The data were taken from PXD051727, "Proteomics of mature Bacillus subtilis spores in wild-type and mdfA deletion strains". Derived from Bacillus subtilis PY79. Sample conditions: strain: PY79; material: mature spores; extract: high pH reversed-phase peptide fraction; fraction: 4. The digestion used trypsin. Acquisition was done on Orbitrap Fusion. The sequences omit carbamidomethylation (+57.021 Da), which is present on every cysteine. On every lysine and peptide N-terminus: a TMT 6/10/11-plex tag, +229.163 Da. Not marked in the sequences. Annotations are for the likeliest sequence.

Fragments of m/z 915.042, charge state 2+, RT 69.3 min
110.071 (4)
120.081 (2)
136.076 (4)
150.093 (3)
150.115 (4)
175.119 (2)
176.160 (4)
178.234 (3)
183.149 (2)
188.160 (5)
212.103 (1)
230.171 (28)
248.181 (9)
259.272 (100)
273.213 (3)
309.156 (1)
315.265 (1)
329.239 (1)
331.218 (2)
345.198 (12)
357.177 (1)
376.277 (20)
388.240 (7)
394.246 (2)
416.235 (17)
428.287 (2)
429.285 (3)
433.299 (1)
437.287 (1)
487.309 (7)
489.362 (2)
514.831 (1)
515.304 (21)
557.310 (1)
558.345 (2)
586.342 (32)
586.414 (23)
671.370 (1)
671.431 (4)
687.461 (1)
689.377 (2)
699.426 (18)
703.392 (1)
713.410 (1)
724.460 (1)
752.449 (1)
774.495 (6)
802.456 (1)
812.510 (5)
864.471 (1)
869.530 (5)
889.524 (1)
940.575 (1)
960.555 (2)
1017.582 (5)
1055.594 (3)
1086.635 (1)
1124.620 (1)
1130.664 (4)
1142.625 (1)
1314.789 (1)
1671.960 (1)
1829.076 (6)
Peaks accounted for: 230.171 is cleaved tag, 345.198 is b1, 357.177 is int IGAN[+0.9840], 376.277 is y1, 388.240 is a2, 416.235 is b2, 487.309 is a3, 489.362 is y2, 515.304 is b3, 558.345 is a4, 586.342 is b4, 586.414 is y3, 671.431 is a5, 687.461 is y4, 699.426 is b5, 774.495 is y5, 812.510 is b6, 869.530 is b7, 889.524 is y6, 940.575 is b8, 960.555 is y7, 1017.582 is y8, 1055.594 is b9, 1124.620 is b10-H2O, 1130.664 is y9, 1142.625 is b10, 1314.789 is y11, 1829.076 is precursor
Candidates: {"DAVAIIGAN[+0.9840]STPLK": 0.99}
Elemental formula: C76[13C]8H143N17[15N]2O25
Theoretical neutral mass: 1828.0712 Da
Explained intensity: 57%
Organism: Bacillus subtilis